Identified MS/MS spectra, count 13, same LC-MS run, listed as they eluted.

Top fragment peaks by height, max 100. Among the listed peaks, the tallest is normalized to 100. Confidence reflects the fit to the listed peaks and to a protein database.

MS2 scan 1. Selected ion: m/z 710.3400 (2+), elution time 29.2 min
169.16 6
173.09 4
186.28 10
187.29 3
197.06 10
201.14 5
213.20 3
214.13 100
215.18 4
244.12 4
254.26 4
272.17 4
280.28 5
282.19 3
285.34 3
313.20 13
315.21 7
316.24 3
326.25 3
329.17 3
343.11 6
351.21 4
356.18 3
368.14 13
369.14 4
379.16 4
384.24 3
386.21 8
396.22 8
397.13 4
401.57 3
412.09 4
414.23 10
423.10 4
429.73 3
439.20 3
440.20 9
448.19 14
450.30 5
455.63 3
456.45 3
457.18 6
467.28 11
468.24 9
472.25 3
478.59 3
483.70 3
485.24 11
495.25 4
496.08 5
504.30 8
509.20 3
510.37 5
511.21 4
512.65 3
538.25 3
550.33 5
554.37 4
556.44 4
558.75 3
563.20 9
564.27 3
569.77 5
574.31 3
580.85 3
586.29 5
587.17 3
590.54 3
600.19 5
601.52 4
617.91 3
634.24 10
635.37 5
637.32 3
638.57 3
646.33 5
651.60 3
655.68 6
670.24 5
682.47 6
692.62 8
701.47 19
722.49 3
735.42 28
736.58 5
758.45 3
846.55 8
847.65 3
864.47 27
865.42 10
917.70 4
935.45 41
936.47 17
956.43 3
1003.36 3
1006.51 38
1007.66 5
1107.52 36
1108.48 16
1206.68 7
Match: VNVTAAETADDASR
Match confidence: confident, 99%
Formula: C56H94N18O25 | Theoretical neutral mass: 1418.6638 Da | Precursor error: +1.2 ppm | Share of listed intensity explained: 63%
Annotated peaks:
  186.28 a2
  197.06 b2-NH3
  214.13 b2
  244.12 y2-H2O
  313.20 b3
  315.21 y3-H2O
  368.14 y7++
  386.21 a4
  396.22 b4-H2O
  414.23 b4
  448.19 y4
  467.28 b5-H2O
  485.24 b5
  538.25 b6-H2O
  556.44 b6
  563.20 y5
  564.27 y5 13C
  634.24 y6
  635.37 y6 13C
  701.47 p-H2O++
  735.42 y7
  736.58 y7 13C
  758.45 a8
  864.47 y8
  865.42 y8 13C
  935.45 y9
  936.47 y9 13C
  1006.51 y10
  1007.66 y10 13C
  1107.52 y11
  1108.48 y11 13C

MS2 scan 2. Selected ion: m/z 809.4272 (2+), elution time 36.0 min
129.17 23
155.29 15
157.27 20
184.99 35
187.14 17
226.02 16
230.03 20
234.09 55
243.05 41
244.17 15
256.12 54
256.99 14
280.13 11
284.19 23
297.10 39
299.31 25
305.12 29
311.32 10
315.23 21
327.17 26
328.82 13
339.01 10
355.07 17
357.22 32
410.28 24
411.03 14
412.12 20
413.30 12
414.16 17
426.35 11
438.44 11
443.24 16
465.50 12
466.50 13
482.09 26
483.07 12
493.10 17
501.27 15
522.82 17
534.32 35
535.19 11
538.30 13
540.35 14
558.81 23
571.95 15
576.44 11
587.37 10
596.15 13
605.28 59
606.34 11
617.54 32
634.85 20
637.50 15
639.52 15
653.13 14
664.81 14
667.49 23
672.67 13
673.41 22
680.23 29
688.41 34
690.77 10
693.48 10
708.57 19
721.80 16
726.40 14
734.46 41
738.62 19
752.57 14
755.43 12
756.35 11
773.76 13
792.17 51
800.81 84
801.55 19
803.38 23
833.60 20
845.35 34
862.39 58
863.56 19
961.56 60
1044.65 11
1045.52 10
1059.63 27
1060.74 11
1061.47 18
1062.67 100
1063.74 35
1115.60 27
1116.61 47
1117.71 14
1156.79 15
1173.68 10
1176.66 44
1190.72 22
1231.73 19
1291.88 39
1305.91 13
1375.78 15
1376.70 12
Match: IAAATQTVQEATQASK
Match confidence: confident, 99%
Formula: C67H116N20O26 | Theoretical neutral mass: 1616.8370 Da | Precursor error: +1.8 ppm | Share of listed intensity explained: 35%
Annotated peaks:
  184.99 b2
  234.09 y2
  256.12 b3
  305.12 y3
  327.17 b4
  410.28 b5-H2O
  534.32 y5
  535.19 y5 13C
  538.30 b6-H2O
  605.28 y6
  606.34 y6 13C
  734.46 y7
  800.81 p-H2O++
  862.39 y8
  863.56 y8 13C
  961.56 y9
  1062.67 y10
  1063.74 y10 13C
  1190.72 y11
  1291.88 y12

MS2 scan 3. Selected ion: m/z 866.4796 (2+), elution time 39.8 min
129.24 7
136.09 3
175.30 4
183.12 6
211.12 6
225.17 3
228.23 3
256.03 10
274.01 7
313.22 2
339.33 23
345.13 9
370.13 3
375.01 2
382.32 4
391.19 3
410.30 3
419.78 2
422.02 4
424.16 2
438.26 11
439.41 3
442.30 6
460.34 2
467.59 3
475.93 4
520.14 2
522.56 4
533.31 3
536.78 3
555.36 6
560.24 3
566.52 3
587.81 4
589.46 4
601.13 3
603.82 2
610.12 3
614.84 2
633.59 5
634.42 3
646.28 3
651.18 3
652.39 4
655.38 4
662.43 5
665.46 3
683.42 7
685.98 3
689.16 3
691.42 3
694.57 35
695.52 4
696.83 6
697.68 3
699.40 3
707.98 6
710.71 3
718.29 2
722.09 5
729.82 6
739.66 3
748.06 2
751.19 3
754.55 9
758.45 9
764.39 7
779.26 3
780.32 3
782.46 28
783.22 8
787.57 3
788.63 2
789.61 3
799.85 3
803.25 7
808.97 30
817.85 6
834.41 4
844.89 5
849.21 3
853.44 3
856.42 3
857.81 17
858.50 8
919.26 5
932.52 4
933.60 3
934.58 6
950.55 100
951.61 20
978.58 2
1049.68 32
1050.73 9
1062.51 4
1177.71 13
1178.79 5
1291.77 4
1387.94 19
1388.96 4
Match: DTGAPIKVPVGHNTLGR
Match confidence: confident, 99%
Formula: C75H126N24O23 | Theoretical neutral mass: 1730.9428 Da | Precursor error: +1.1 ppm | Share of listed intensity explained: 58% | Organism: Methylorubrum extorquens
Annotated peaks:
  175.30 y1
  256.03 b3-H2O
  274.01 b3
  345.13 b4 or y3
  424.16 b5-H2O
  442.30 b5
  555.36 b6
  560.24 y5
  655.38 a7
  665.46 b7-H2O
  683.42 b7
  694.57 y13++ or b14++
  754.55 y7
  758.45 y15++
  764.39 b8-H2O
  782.46 b8
  808.97 y16++
  853.44 y8
  857.81 p-H2O++
  932.52 y9-H2O
  950.55 y9
  951.61 y9 13C
  978.58 b10
  1049.68 y10
  1050.73 y10 13C
  1177.71 y11
  1178.79 y11 13C
  1387.94 y13
  1388.96 y13 13C

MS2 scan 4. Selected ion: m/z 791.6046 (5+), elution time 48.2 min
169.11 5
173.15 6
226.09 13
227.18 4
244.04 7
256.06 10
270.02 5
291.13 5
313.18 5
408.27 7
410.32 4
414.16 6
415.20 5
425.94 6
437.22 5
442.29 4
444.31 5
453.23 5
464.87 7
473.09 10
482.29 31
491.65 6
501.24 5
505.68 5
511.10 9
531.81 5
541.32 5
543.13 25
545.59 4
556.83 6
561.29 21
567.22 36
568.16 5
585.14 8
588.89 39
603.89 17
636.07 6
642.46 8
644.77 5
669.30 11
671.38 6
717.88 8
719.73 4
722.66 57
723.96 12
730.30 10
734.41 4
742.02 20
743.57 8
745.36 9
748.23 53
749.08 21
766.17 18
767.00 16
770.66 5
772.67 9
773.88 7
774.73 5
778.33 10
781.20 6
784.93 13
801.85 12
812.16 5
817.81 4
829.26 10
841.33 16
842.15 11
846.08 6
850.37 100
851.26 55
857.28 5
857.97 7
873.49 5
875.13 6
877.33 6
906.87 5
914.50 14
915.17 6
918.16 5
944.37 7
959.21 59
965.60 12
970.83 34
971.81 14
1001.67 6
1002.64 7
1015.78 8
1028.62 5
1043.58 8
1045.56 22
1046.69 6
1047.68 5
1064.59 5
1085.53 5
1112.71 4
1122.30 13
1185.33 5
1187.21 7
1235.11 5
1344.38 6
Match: MRQEAEQATPQSLDQPDSDQPASPAATPRPVLLRPR
Match confidence: fairly confident, 90%
Formula: C166H273N53O57S | Theoretical neutral mass: 3952.9814 Da | Precursor error: +1.3 ppm | Share of listed intensity explained: 33%
Annotated peaks:
  473.09 b8++
  541.32 y4
  722.66 y13++
  745.36 b6
  748.23 y21+++
  766.17 y14++
  801.85 y15++
  850.37 y7
  851.26 y7 13C
  873.49 b7
  944.37 b8
  970.83 y27+++
  1045.56 b9
  1046.69 b9 13C
  1185.33 y22++

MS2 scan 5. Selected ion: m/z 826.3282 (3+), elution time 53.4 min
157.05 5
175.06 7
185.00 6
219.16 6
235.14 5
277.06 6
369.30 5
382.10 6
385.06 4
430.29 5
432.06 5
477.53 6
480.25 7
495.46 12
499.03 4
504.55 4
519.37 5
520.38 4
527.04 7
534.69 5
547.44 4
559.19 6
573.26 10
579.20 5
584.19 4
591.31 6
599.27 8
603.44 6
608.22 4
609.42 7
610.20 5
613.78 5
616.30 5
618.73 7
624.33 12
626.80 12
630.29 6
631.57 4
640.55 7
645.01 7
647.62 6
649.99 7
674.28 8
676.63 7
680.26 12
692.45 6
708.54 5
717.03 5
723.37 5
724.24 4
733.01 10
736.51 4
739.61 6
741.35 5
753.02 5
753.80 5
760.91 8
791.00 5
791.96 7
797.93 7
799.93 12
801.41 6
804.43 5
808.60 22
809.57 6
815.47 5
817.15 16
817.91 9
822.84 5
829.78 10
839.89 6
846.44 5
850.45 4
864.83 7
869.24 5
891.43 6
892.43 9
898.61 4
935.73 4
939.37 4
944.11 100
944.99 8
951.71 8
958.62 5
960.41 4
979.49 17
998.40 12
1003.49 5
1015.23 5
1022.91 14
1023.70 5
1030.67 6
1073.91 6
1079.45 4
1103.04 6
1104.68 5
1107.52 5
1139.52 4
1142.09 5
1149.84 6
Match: ASGGC(+57.02)SAPMGMSDEEAMKGMGEMR
Match confidence: confident, 99%
Formula: C94H157N29O37S6 | Theoretical neutral mass: 2475.9619 Da | Precursor error: +0.3 ppm | Share of listed intensity explained: 29%
Annotated peaks:
  175.06 y1
  573.26 b7-H2O
  591.31 b7
  680.26 y6
  760.91 b16-H2O++
  808.60 y7
  809.57 y7 13C
  829.78 y15++
  939.37 y8
  944.11 y17++
  979.49 y18++
  1022.91 y19++
  1139.52 y10

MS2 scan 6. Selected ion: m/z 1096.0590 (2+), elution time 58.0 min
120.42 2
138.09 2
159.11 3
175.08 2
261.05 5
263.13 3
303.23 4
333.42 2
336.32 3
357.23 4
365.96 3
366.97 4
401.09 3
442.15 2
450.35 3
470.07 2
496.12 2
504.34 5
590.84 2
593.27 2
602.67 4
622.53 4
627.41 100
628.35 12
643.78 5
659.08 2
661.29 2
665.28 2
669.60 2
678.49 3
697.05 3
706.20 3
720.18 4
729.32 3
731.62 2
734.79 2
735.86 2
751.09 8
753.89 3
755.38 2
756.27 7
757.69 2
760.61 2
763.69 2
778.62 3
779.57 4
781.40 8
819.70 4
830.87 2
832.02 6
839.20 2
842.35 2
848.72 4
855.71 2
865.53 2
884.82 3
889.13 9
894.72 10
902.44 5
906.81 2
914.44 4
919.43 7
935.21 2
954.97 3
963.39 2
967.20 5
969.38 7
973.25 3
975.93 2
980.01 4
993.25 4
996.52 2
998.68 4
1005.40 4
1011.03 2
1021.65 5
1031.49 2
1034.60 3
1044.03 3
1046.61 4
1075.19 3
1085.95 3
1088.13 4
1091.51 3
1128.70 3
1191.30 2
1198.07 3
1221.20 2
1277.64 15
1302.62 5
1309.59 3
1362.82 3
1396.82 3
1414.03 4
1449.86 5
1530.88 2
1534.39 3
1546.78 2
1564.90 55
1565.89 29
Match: (-17.03)-QQPVRGEGTLIDTADPGVQAR
Match confidence: fairly confident, 90%
Formula: C92H151N29O33 | Theoretical neutral mass: 2190.1029 Da | Precursor error: +0.2 ppm | Share of listed intensity explained: 45%
Annotated peaks:
  175.08 y1
  357.23 y3-NH3
  627.41 y6
  628.35 y6 13C
  778.62 b7
  914.44 y9
  919.43 b9-NH3
  1277.64 b12
  1396.82 y14-NH3
  1449.86 b14
  1546.78 b15-H2O
  1564.90 b15
  1565.89 b15 13C

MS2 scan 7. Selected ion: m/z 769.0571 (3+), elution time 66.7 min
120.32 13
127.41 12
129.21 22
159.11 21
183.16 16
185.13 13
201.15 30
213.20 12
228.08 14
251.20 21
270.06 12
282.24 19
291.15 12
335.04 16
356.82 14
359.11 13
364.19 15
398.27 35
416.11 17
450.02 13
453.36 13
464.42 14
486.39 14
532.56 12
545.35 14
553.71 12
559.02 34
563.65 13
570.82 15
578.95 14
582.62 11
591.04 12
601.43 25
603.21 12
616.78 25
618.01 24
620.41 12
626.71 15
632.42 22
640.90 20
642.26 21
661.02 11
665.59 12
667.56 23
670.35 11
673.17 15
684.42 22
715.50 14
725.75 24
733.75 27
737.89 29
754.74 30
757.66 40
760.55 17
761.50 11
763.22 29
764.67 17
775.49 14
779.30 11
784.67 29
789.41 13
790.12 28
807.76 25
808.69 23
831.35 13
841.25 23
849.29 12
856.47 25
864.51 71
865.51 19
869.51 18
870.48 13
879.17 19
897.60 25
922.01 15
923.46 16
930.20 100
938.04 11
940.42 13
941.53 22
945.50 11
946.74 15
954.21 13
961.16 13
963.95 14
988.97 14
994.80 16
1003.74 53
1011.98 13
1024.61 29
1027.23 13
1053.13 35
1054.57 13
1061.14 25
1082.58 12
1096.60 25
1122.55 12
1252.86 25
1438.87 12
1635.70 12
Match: ISVFMNVFDC(+57.02)HVNRVPVSGK
Match confidence: confident, 99%
Formula: C102H161N29O28S2 | Theoretical neutral mass: 2304.1507 Da | Precursor error: -0.5 ppm | Share of listed intensity explained: 26% | Organism: Methylorubrum extorquens
Annotated peaks:
  183.16 b2-H2O
  201.15 b2
  282.24 b3-H2O
  291.15 y3
  626.71 y11++
  684.42 y12++
  757.66 y13++
  763.22 p-H2O+++
  807.76 y14++
  856.47 y8
  864.51 y15++
  930.20 y16++
  1003.74 y17++
  1053.13 y18++
  1096.60 y19++

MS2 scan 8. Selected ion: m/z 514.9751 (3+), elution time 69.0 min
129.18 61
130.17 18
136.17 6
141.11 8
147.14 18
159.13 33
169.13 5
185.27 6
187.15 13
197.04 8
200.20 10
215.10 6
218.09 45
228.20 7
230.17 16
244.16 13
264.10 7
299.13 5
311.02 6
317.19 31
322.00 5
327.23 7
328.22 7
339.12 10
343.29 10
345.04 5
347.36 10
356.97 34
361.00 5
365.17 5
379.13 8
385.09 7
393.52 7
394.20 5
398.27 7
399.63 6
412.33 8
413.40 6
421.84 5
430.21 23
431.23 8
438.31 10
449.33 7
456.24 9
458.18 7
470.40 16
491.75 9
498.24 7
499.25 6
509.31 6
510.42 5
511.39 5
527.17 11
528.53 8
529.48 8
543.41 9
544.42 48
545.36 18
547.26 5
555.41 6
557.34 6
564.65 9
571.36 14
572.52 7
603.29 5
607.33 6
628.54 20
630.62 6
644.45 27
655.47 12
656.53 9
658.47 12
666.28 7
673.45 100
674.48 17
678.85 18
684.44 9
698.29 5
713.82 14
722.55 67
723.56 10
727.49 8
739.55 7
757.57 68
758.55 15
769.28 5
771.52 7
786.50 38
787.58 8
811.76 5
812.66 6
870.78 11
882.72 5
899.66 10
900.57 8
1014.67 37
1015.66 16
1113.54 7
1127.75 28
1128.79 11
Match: VSTKIDLLENLVAK
Match confidence: confident, 99%
Formula: C69H123N17O22 | Theoretical neutral mass: 1541.9029 Da | Precursor error: +0.4 ppm | Share of listed intensity explained: 60% | Organism: Methylorubrum extorquens
Annotated peaks:
  129.18 y1-H2O
  147.14 y1
  159.13 a2
  169.13 b2-H2O
  187.15 b2
  200.20 y2-H2O
  218.09 y2
  317.19 y3
  398.27 b4-H2O
  412.33 y4-H2O
  430.21 y4
  431.23 y4 13C
  544.42 y5
  545.36 y5 13C
  557.34 b10++
  564.65 y10++
  628.54 y11++
  644.45 b6
  655.47 y6-H2O
  673.45 y6
  674.48 y6 13C
  678.85 y12++
  722.55 y13++
  757.57 b7
  758.55 b7 13C
  786.50 y7
  787.58 y7 13C
  899.66 y8
  1014.67 y9
  1015.66 y9 13C
  1127.75 y10
  1128.79 y10 13C

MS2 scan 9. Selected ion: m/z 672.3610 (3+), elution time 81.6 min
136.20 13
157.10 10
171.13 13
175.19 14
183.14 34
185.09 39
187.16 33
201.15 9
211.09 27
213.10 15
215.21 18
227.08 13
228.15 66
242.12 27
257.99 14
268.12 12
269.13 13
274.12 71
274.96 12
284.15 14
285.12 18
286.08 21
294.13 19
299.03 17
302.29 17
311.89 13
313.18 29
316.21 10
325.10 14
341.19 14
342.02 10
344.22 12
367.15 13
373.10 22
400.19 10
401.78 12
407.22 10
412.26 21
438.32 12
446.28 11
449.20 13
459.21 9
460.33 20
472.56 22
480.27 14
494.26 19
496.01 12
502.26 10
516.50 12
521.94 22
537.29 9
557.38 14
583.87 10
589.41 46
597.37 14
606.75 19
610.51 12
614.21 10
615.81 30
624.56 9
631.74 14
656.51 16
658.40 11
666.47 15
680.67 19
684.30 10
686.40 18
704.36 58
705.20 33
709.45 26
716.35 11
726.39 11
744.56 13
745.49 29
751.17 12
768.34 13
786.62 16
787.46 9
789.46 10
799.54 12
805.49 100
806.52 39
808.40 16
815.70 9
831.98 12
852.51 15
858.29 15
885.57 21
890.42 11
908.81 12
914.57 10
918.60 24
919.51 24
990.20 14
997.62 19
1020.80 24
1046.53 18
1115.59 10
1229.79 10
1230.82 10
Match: GAVIATSDAPLTLTDSLDVR
Match confidence: confident, 99%
Formula: C86H147N23O32 | Theoretical neutral mass: 2014.0582 Da | Precursor error: +1.4 ppm | Share of listed intensity explained: 30% | Organism: Methylorubrum extorquens
Annotated peaks:
  157.10 y1-H2O
  175.19 y1
  228.15 b3
  274.12 y2
  341.19 b4
  412.26 b5
  502.26 y4
  589.41 y5
  656.51 b14++
  686.40 y6-H2O
  704.36 y6
  705.20 y6 13C
  805.49 y7
  806.52 y7 13C
  918.60 y8
  1229.79 y11

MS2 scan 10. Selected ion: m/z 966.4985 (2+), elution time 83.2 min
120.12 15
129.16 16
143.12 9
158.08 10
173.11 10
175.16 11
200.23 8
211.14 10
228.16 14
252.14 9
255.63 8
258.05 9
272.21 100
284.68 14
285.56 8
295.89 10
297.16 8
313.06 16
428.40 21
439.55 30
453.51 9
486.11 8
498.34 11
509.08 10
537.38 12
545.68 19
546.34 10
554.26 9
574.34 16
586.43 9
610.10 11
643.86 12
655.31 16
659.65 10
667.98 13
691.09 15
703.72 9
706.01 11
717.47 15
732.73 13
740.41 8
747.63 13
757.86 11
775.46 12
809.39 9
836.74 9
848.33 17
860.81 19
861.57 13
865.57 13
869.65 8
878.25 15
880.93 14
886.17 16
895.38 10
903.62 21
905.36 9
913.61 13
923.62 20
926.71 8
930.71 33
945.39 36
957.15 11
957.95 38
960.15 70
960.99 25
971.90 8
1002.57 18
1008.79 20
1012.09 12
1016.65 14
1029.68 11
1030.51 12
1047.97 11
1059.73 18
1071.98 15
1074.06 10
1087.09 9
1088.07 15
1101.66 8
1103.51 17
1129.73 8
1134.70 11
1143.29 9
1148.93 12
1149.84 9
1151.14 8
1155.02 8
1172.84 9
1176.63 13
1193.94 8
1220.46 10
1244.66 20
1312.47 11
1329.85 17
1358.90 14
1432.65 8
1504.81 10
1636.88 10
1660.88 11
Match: IAKDLFEIVWSEGGDPR
Match confidence: confident, 99%
Formula: C88H134N22O27 | Theoretical neutral mass: 1930.9789 Da | Precursor error: +1.8 ppm | Share of listed intensity explained: 23% | Organism: Methylorubrum extorquens
Annotated peaks:
  120.12 immonium F
  175.16 y1
  272.21 y2
  428.40 b4
  717.47 y7
  903.62 y8
  913.61 b8-NH3
  930.71 b8
  957.95 p-H2O++
  1002.57 y9
  1029.68 b9
  1244.66 y11
  1504.81 y13
  1660.88 b15

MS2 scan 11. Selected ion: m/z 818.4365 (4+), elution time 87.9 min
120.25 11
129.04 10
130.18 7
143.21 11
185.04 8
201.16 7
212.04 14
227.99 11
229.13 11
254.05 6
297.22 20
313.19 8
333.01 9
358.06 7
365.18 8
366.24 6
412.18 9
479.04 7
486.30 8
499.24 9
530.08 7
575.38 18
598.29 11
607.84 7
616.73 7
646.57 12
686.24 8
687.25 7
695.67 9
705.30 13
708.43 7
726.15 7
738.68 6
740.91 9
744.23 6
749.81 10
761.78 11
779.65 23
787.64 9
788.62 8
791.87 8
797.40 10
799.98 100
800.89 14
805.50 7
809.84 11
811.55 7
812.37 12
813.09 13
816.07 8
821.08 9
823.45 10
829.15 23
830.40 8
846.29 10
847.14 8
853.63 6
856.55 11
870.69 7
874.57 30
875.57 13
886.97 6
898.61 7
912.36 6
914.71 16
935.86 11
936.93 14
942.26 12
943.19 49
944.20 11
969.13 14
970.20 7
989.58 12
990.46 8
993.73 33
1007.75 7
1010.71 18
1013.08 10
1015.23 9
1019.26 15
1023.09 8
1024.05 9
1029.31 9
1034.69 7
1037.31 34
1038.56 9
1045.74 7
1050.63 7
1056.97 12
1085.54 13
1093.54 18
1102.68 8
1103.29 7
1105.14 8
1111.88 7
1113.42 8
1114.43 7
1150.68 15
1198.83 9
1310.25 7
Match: DLAKFEGIPGGISTGGNVAAALELAGRPEFQGK
Match confidence: confident, 99%
Formula: C145H232N40O46 | Theoretical neutral mass: 3269.7044 Da | Precursor error: +3.8 ppm | Share of listed intensity explained: 39%
Annotated peaks:
  120.25 immonium F
  129.04 y1-H2O
  201.16 a2
  486.30 b9++
  575.38 b5
  705.30 y6
  708.43 y13++
  779.65 y15++
  799.98 y25+++
  829.15 y16++
  874.57 b8
  875.57 b8 13C
  914.71 y18++
  943.19 y19++
  989.58 y9
  990.46 y9 13C
  993.73 y20++
  1015.23 y31+++
  1037.31 y21++
  1093.54 y22++
  1102.68 y10
  1150.68 y24++

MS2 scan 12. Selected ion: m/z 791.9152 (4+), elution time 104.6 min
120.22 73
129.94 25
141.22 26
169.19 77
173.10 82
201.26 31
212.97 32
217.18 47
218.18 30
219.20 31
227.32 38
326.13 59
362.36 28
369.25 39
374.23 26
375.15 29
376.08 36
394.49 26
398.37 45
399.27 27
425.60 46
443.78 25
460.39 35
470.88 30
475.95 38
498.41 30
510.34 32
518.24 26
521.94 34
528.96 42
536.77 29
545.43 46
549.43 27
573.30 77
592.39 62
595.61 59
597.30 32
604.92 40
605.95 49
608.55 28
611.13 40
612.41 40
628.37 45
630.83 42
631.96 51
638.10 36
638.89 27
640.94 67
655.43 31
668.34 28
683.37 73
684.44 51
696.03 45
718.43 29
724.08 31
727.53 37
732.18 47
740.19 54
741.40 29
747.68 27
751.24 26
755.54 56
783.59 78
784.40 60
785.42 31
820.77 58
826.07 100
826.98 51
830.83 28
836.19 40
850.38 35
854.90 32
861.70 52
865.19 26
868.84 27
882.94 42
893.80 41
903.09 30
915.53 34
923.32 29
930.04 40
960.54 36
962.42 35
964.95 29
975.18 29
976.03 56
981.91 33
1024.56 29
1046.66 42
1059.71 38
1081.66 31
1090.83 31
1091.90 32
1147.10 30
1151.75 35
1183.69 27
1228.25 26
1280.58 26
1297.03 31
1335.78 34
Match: FALGALPEGDFPDLAAGELPHSFAIPAAELK
Match confidence: fairly confident, 90%
Formula: C148H222N34O43 | Theoretical neutral mass: 3163.6230 Da | Precursor error: +2.7 ppm | Share of listed intensity explained: 15%
Annotated peaks:
  120.22 immonium F
  219.20 b2
  460.39 y4 or b5
  573.30 b6
  608.55 b12++
  628.37 y6
  826.07 y16++
  861.70 y17++
  865.19 y25+++
  1046.66 y10
  1183.69 y11
  1280.58 y12
  1297.03 y25++

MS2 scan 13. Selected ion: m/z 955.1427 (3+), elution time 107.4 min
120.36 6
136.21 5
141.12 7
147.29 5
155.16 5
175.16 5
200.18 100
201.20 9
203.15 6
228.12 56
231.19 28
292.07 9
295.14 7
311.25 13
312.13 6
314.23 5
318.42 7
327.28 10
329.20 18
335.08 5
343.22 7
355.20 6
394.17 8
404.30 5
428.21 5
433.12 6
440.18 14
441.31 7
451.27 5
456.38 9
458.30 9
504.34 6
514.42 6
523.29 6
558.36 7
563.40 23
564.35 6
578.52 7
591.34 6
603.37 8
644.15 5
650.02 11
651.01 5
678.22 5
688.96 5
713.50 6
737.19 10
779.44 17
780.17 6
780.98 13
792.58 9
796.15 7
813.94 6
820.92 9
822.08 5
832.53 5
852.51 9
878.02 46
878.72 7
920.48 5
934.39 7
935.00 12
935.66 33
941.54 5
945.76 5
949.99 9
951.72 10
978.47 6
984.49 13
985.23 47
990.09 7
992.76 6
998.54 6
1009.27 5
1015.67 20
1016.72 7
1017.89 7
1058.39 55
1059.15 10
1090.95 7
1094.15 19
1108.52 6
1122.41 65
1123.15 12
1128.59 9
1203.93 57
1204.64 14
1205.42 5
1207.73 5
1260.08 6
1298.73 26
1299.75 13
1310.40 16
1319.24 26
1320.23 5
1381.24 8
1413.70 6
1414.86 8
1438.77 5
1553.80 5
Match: NITEYGAFVDLGGIDGLLHVTDMAWR
Match confidence: confident, 99%
Formula: C129H195N33O39S | Theoretical neutral mass: 2862.4011 Da | Precursor error: +1.8 ppm | Share of listed intensity explained: 49% | Organism: Methylorubrum extorquens
Annotated peaks:
  136.21 immonium Y
  175.16 y1
  200.18 a2
  228.12 b2
  311.25 b3-H2O or b5++
  329.20 b3
  343.22 y2-H2O
  440.18 b4-H2O or y7++
  458.30 b4
  563.40 y4
  564.35 y4 13C
  603.37 b5-H2O
  650.02 y11++
  779.44 y6
  792.58 y14++
  820.92 y15++
  935.00 y17++
  978.47 b9-NH3
  984.49 y18++ or b19-H2O++
  998.54 y8-NH3
  1015.67 y8
  1016.72 y8 13C
  1058.39 y19++
  1122.41 y21++
  1128.59 y9
  1203.93 y22++
  1298.73 y11
  1299.75 y11 13C
  1413.70 y12

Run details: Taxonomy: Methylorubrum extorquens PA1. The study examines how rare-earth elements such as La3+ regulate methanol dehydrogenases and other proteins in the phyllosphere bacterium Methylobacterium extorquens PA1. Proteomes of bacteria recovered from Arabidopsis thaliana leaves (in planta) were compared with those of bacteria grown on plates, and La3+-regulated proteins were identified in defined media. Recorded for this sample: strain: PA1; material: bacterial cells. The proteins had been digested by trypsin. These are HCD spectra acquired on Orbitrap Fusion. The fragment scans are low resolution (about ±0.5 m/z).